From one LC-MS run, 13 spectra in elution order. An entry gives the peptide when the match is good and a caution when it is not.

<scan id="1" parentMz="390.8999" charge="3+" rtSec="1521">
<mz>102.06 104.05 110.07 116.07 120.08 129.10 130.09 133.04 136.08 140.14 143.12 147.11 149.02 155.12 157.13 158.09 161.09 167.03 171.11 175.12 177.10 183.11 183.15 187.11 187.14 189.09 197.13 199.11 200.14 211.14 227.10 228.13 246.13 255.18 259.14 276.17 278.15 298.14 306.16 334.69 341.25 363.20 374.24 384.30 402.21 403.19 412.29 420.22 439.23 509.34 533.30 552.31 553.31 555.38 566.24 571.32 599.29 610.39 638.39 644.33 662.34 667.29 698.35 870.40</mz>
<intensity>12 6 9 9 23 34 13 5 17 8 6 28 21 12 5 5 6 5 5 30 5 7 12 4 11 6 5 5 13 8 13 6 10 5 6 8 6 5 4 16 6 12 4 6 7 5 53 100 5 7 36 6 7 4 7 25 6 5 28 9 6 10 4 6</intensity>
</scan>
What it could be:
#1 K(+14.02)VVAPELGSTR (confidence 60%)
Measured neutral mass: 1169.678 Da
Labelled peaks: E immonium (102.06) | internal VA-CO (143.12) | y1-NH3 (158.09) | internal ST-CO (161.09) | internal VA (171.11) | y1 (175.12) | internal ST (189.09) | internal PE-CO (199.11) | internal PE (227.10) | b5²⁺ (255.18) | y2-NH3 (259.14) | y2 (276.17) | internal APE (298.14) | b3 (341.25) | y3 (363.20) | a4 (384.30) | y4-H2O (402.21) | y4-NH3 (403.19) | b4 (412.29) | y4 (420.22) | b5 (509.34) | y5 (533.30) | a6 (610.39) | b6 (638.39) | y6-H2O (644.33) | y6 (662.34)

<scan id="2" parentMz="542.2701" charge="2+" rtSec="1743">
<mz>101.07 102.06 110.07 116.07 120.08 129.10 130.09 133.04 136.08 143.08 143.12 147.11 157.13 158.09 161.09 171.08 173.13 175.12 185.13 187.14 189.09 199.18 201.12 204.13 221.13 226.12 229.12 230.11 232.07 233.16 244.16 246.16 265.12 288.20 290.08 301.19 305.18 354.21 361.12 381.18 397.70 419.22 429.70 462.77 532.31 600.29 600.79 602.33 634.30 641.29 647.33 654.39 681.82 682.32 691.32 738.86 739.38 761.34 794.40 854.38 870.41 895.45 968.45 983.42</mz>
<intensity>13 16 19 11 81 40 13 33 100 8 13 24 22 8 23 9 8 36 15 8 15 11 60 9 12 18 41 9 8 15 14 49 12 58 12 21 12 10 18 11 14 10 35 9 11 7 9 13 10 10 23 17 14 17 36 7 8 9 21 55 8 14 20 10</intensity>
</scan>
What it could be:
#1 TSTFDINTGK (confidence 99%)
Measured neutral mass: 1082.526 Da | Residues whose order the peaks leave open: T1-S2
Labelled peaks: F immonium (120.08) | y1-H2O (129.10) | y1-NH3 (130.09) | y1 (147.11) | a2 (161.09) | b2-H2O (171.08) | b2 (189.09) | y2 (204.13) | y3 (305.18) | y7²⁺ (397.70) | y4 (419.22) | y5 (532.31) | y6 (647.33) | b7-H2O (761.34) | y7 (794.40) | y8 (895.45)

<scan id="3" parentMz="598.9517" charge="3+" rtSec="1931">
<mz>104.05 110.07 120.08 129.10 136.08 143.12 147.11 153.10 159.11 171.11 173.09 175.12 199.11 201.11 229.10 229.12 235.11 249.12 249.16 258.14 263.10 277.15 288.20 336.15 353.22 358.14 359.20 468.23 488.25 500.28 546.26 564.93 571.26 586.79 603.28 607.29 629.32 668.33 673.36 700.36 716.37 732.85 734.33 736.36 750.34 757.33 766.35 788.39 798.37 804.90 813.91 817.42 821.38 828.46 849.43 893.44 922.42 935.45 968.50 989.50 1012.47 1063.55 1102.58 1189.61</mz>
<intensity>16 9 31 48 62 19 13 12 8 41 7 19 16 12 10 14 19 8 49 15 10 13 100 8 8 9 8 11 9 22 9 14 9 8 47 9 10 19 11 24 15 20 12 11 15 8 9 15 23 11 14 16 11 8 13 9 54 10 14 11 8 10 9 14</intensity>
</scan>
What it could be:
#1 TPMEYGEGTKAEPDLR picked at isotope +1 (confidence 99%)
Measured neutral mass: 1793.833 Da (M+1 peak) | Residues whose order the peaks leave open: G6-T9, P13-D14
Labelled peaks: M immonium (104.05) | Y immonium (136.08) | a2 (171.11) | y1 (175.12) | b2 (199.11) | y2 (288.20) | internal PME (358.14) | y4 (500.28) | y15³⁺ (564.93) | y11²⁺ (586.79) | y5 (629.32) | y12²⁺ (668.33) | y6 (700.36) | y13²⁺ (732.85) | y14²⁺ (798.37) | y7 (828.46)

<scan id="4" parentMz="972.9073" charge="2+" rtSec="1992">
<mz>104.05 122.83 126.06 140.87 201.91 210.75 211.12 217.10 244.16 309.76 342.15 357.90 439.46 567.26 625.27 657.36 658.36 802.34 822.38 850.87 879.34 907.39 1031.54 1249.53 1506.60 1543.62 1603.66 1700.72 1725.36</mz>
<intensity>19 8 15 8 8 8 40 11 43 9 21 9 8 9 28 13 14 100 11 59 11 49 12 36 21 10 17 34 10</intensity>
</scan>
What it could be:
#1 MP(+15.99)PPPC(+57.02)PP(+15.99)GC(+57.02)PSAC(+57.02)YPK (confidence 35%)
Measured neutral mass: 1943.800 Da
Labelled peaks: M immonium (104.05) | a2 (217.10) | y2 (244.16) | b3 (342.15) | y4 (567.26) | y11²⁺ (625.27) | y14²⁺ (802.34) | y7 (822.38) | y15²⁺ (850.87) | y16²⁺ (907.39) | y11 (1249.53) | y13 (1506.60) | y14 (1603.66) | y15 (1700.72)

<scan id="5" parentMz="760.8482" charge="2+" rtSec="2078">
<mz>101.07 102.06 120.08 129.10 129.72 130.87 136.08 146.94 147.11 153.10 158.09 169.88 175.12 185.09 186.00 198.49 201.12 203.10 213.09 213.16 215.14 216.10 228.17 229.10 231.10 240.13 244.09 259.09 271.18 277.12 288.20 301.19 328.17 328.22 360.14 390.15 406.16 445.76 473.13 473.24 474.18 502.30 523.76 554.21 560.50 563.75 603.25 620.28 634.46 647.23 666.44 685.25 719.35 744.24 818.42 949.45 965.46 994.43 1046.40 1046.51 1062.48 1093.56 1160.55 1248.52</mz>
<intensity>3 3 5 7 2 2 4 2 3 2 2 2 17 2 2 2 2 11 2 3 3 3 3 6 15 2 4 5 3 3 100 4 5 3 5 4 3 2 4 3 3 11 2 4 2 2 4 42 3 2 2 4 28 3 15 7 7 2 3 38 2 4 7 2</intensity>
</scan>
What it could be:
#1 TEENPMVVPTC(+57.02)SR picked at isotope +1 (confidence 99%)
Measured neutral mass: 1519.682 Da (M+1 peak) | Residues whose order the peaks leave open: T1-E2, P9-S12
Labelled peaks: E immonium (102.06) | y1-NH3 (158.09) | y1 (175.12) | a2 (203.10) | b2-H2O (213.09) | internal EN-CO (216.10) | internal PM (229.10) | b2 (231.10) | internal EN (244.09) | internal EE (259.09) | internal PMV (328.17) | b3 (360.14) | b4 (474.18) | y9²⁺ (523.76) | b5-NH3 (554.21) | y5-NH3 (603.25) | y5 (620.28) | b6-NH3 (685.25) | y6 (719.35) | y7 (818.42) | y8 (949.45) | y9 (1046.51) | y10 (1160.55)

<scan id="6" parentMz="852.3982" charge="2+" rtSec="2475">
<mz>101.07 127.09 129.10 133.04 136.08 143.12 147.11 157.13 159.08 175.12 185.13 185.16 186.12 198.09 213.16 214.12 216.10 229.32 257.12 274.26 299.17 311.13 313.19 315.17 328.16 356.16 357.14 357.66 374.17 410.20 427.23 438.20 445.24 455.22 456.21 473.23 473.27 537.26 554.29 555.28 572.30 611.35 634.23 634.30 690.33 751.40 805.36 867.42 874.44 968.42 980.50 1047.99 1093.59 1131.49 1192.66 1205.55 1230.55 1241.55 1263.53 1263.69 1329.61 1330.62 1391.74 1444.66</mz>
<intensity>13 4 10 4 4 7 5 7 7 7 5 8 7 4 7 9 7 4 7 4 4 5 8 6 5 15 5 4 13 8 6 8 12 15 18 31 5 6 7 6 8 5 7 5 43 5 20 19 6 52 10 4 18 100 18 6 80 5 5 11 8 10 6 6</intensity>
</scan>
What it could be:
#1 TGTNVVYYDGC(+57.02)GQLR picked at isotope +1 (confidence 99%)
Measured neutral mass: 1702.782 Da (M+1 peak) | Residues whose order the peaks leave open: T1-G2, T3-N4, G10-L14
Labelled peaks: Q immonium (101.07) | C(cam) immonium (133.04) | Y immonium (136.08) | b2 (159.08) | y1 (175.12) | internal NV-CO (186.12) | internal TN-H2O (198.09) | internal NV (214.12) | internal TN (216.10) | internal GQL (299.17) | internal NVV (313.19) | internal TNV (315.17) | b4-H2O (356.16) | b4-NH3 (357.14) | b4 (374.17) | a5 (445.24) | b5-H2O (455.22) | b5-NH3 (456.21) | b5 (473.23) | b6-H2O (554.29) | b6-NH3 (555.28) | b6 (572.30) | y6 (690.33) | y7 (805.36) | y8 (968.42) | y9 (1131.49) | y10 (1230.55) | y11 (1329.61) | y11 isotope (1330.62)

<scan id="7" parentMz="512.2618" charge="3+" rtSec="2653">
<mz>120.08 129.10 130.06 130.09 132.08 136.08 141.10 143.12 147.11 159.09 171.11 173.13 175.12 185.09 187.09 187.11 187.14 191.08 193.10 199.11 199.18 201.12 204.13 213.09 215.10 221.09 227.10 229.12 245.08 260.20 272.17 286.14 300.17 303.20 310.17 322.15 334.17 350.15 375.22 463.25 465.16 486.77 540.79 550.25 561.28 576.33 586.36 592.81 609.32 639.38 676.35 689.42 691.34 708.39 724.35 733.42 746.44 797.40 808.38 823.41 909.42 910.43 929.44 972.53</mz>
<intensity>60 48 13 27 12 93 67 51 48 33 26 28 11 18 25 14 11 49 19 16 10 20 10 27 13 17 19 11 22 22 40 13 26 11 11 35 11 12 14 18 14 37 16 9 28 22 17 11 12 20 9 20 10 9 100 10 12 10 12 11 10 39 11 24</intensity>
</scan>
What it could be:
#1 YWPDPETVKDVGK picked at isotope +1 (confidence 99%)
Measured neutral mass: 1533.764 Da (M+1 peak) | Residues whose order the peaks leave open: Y1-W2, P3-D4, P5-E6, T7-D10
Labelled peaks: y1-H2O (129.10) | y1-NH3 (130.09) | Y immonium (136.08) | y1 (147.11) | W immonium (159.09) | y2-NH3 (187.11) | y2 (204.13) | y3 (303.20) | a2 (322.15) | b2 (350.15) | y9²⁺ (486.77) | b9-NH3²⁺ (550.25) | y11²⁺ (592.81) | y7 (746.44) | y9 (972.53)

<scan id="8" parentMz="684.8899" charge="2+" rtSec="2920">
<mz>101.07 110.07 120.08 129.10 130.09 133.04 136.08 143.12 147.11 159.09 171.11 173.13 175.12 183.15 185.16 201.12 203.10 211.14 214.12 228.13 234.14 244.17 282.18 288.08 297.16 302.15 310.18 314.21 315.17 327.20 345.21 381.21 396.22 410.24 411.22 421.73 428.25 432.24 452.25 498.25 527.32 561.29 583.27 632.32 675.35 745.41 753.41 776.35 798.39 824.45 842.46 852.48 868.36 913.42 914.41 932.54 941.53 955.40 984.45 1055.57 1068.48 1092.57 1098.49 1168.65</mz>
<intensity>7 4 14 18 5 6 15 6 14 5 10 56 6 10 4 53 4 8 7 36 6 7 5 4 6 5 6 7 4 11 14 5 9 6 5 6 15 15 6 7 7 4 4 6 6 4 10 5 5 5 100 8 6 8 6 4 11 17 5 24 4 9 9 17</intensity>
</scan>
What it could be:
#1 TVLNVPLAESPTK (confidence 75%)
Measured neutral mass: 1367.765 Da
Labelled peaks: y1-H2O (129.10) | y1-NH3 (130.09) | y1 (147.11) | a2 (173.13) | internal PL-CO (183.15) | b2 (201.12) | internal PL (211.14) | internal NV (214.12) | internal LN (228.13) | internal PLA (282.18) | b3 (314.21) | y3-H2O (327.20) | y3 (345.21) | b4-H2O (410.24) | b4-NH3 (411.22) | y8²⁺ (421.73) | b4 (428.25) | y4 (432.24) | internal PLAES (498.25) | b5 (527.32) | y5 (561.29) | y6 (632.32) | y7 (745.41) | y8-H2O (824.45) | y8 (842.46) | y9 (941.53) | y10 (1055.57) | y11 (1168.65)

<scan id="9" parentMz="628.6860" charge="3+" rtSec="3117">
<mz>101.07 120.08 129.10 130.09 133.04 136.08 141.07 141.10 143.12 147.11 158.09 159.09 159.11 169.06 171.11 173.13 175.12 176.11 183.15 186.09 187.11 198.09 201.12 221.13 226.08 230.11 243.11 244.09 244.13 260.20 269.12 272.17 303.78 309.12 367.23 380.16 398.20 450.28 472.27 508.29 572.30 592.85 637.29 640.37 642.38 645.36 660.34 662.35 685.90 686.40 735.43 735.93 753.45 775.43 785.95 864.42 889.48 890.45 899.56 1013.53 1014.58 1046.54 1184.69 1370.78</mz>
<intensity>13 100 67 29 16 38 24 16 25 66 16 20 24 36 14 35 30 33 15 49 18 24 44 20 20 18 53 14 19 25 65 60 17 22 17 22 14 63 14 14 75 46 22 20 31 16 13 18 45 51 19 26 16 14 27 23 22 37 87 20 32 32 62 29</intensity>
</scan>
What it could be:
#1 ANGATVSVGIDPSKVE(+14.02)VVK (confidence 65%)
#2 ANGATVSVGIDPSK(+14.02)VEVVK (confidence 15%)
The peaks do not settle the modification site.
Measured neutral mass: 1883.036 Da
Labelled peaks under the best match: y1-H2O (129.10) | y1-NH3 (130.09) | y1 (147.11) | a2 (158.09) | b2-NH3 (169.06) | y3²⁺ (173.13) | b2 (186.09) | b3-NH3 (226.08) | internal GAT (230.11) | b3 (243.11) | internal SVG (244.13) | y8²⁺ (450.28) | y11²⁺ (592.85) | y12²⁺ (642.38) | y13²⁺ (685.90) | y13²⁺ isotope (686.40) | y14²⁺ (735.43) | y14²⁺ isotope (735.93) | y15²⁺ (785.95) | y8 (899.56) | y9 (1014.58) | y11 (1184.69) | y13 (1370.78)

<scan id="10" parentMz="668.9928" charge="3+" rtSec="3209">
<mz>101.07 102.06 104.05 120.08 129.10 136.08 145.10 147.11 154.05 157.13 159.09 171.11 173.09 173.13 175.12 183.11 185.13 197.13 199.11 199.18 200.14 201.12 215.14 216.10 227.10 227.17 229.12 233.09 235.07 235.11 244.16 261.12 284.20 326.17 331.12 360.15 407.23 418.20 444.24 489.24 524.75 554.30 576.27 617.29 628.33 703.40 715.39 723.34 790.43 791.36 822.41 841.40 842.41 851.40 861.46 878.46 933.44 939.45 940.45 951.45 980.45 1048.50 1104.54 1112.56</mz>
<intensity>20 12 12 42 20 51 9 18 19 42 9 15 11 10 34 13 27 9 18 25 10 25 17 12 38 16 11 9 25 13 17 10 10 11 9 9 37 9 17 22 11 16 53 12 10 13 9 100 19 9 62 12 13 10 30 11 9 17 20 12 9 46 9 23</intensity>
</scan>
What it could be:
#1 ALSN(+0.98)QLNTNPEVFSAQDR (confidence 65%)
#2 ALSNQ(+0.98)LNTNPEVFSAQDR (confidence 20%)
#3 ALSNQLN(+0.98)TNPEVFSAQDR (confidence 5%)
The peaks do not settle the modification site.
Measured neutral mass: 2003.957 Da
Labelled peaks under the best match: Q immonium (101.07) | E immonium (102.06) | F immonium (120.08) | a2 (157.13) | internal LS-CO (173.13) | y1 (175.12) | internal LS-H2O (183.11) | b2 (185.13) | internal PE-CO (199.11) | internal LS (201.12) | internal NT (216.10) | internal PE (227.10) | internal EV (229.12) | internal FS (235.11) | a3 (244.16) | internal PEV (326.17) | internal SN(+0.98)Q (331.12) | y3 (418.20) | y4 (489.24) | y9²⁺ (524.75) | y5 (576.27) | b6 (628.33) | y6 (723.34) | y7 (822.41) | y8-H2O (933.44) | b9-H2O (939.45) | b9-H2O isotope (940.45) | y8 (951.45) | y9 (1048.50)

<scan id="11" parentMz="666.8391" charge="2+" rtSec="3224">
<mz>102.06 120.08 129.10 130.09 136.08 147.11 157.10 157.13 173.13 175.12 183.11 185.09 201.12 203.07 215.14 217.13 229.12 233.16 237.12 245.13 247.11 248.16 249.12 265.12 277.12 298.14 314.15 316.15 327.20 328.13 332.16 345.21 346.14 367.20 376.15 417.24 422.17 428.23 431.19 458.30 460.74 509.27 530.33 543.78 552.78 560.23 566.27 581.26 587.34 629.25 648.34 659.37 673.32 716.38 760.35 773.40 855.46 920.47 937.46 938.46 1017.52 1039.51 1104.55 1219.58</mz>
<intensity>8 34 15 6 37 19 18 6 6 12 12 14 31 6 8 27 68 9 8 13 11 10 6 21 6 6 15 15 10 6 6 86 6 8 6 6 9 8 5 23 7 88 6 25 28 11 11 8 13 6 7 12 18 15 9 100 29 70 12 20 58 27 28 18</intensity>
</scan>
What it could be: none found
Measured neutral mass: 1331.664 Da

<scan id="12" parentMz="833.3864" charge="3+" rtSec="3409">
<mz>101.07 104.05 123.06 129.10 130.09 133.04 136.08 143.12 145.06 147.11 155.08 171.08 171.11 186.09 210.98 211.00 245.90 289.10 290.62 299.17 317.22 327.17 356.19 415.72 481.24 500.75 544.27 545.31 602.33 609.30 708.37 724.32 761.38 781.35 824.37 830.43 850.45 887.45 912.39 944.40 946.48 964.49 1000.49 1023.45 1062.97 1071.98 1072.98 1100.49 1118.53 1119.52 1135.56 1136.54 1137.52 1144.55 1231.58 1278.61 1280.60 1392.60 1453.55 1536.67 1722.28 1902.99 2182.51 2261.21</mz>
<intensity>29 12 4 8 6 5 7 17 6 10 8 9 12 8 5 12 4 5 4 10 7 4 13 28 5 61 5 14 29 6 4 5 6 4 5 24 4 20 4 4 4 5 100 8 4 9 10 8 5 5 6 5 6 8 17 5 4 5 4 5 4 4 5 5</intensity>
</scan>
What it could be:
#1 GLQGPPGTAGQN(+0.98)GMSGSP(+15.99)GPMGPMGLK (confidence 99%)
Measured neutral mass: 2497.137 Da | Residues whose order the peaks leave open: G1-L2, P6-T8, A9-Q11, N12-G13, P20-M21, P23-M24, G25-L26
Labelled peaks: Q immonium (101.07) | M immonium (104.05) | y1-H2O (129.10) | y1-NH3 (130.09) | a2 (143.12) | internal SG (145.06) | y1 (147.11) | internal GP (155.08) | internal P(+15.99)G (171.08) | b2 (171.11) | internal QG (186.09) | b3 (299.17) | y3 (317.22) | internal PGTA (327.17) | b4 (356.19) | y8²⁺ (415.72) | internal PPGTAG (481.24) | y10²⁺ (500.75) | y11²⁺ (544.27) | y5 (545.31) | y6 (602.33) | b8 (708.37) | y8 (830.43) | y9 (887.45) | b11-H2O (946.48) | b11 (964.49) | y10 (1000.49) | y22²⁺ (1023.45) | y23-H2O²⁺ (1062.97) | y23²⁺ (1071.98) | y24²⁺ (1100.49) | b13-H2O (1118.53) | b13-H2O isotope (1119.52) | b13 (1136.54) | y12 (1144.55) | y13 (1231.58)

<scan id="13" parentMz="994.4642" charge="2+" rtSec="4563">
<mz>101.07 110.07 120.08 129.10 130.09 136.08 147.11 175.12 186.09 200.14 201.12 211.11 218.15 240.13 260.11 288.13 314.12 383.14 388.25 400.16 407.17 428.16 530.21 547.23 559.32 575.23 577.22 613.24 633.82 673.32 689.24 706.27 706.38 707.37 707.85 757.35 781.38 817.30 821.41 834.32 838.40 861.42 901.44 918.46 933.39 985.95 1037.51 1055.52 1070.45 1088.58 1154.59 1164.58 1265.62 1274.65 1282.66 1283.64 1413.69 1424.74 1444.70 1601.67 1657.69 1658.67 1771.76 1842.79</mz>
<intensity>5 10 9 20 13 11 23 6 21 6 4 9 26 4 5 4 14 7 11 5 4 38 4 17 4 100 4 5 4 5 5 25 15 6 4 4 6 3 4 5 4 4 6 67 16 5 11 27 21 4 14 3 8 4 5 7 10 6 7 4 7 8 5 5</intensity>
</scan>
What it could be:
#1 C(+39.99)VANFMQVHPDFGNGIAK (confidence 70%)
Measured neutral mass: 1986.914 Da
Labelled peaks: Q immonium (101.07) | H immonium (110.07) | F immonium (120.08) | y1-H2O (129.10) | y1-NH3 (130.09) | y1 (147.11) | internal AN (186.09) | y2-H2O (200.14) | y2-NH3 (201.12) | y2 (218.15) | internal MQ (260.11) | b3 (314.12) | y4 (388.25) | a4 (400.16) | internal FMQ (407.17) | b4 (428.16) | a5 (547.23) | y6 (559.32) | b5 (575.23) | b6-NH3 (689.24) | b6 (706.27) | y7 (706.38) | b7-NH3 (817.30) | y8 (821.41) | b7 (834.32) | y9-NH3 (901.44) | y9 (918.46) | b8 (933.39) | precursor-NH3²⁺ (985.95) | y10-H2O (1037.51) | y10 (1055.52) | b9 (1070.45) | y11 (1154.59) | y12-NH3 (1265.62) | y12 (1282.66) | y13 (1413.69) | b15 (1657.69)

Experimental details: Sample from Actinia fragacea. Sample conditions: material: nematocysts; extract: SDT buffer protein extract, trypsin digest. The peptides result from digestion with trypsin. Mass spectrometer: Q Exactive HF.